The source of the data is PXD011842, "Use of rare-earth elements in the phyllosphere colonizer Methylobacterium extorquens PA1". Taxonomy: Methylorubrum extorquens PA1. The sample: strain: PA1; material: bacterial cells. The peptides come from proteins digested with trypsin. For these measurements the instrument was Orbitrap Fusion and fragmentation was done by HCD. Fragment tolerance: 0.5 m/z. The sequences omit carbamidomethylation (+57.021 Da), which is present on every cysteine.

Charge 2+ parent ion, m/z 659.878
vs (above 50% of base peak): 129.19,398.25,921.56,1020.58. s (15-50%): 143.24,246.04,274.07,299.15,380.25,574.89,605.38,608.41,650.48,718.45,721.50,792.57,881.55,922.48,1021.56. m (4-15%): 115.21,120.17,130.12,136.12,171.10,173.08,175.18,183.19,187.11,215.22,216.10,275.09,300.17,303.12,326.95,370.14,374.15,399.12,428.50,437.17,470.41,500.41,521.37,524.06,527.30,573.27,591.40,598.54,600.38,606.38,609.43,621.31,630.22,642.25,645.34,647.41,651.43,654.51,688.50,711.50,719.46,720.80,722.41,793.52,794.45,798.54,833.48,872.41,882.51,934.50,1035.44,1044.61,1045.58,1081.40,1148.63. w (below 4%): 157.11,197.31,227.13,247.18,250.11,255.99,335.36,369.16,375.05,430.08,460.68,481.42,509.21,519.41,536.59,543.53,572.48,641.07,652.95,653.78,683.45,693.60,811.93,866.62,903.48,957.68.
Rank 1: GLKVEALSFGAAR
Match probability: 0.99
Not ruled out: none in contention
Formula: C59H99N17O17
Source protein: Uncharacterized protein (BK022_16915, A0A1S1P246)
Position in protein: 49-61
Species: Methylorubrum extorquens
Order not fixed by the main ion series: G1-L2, G10-A11
Peak assignments:
m/z 120.17: imm(F)
m/z 143.24: a2
m/z 157.11: y1-H2O
m/z 171.10: b2
m/z 175.18: y1
m/z 246.04: y2
m/z 299.15: b3 or y3-H2O
m/z 374.15: y4
m/z 380.25: b4-H2O
m/z 398.25: b4
m/z 399.12: b4 M+1
m/z 521.37: y5
m/z 527.30: b5
m/z 574.89: y11 2+
m/z 591.40: y6-NH3
m/z 598.54: b6
m/z 608.41: y6
m/z 609.43: y6 M+1
m/z 693.60: b7-H2O
m/z 711.50: b7
m/z 721.50: y7
m/z 722.41: y7 M+1
m/z 792.57: y8
m/z 793.52: y8 M+1
m/z 798.54: b8
m/z 903.48: y9-H2O
m/z 921.56: y9
m/z 922.48: y9 M+1
m/z 1020.58: y10
m/z 1021.56: y10 M+1
m/z 1148.63: y11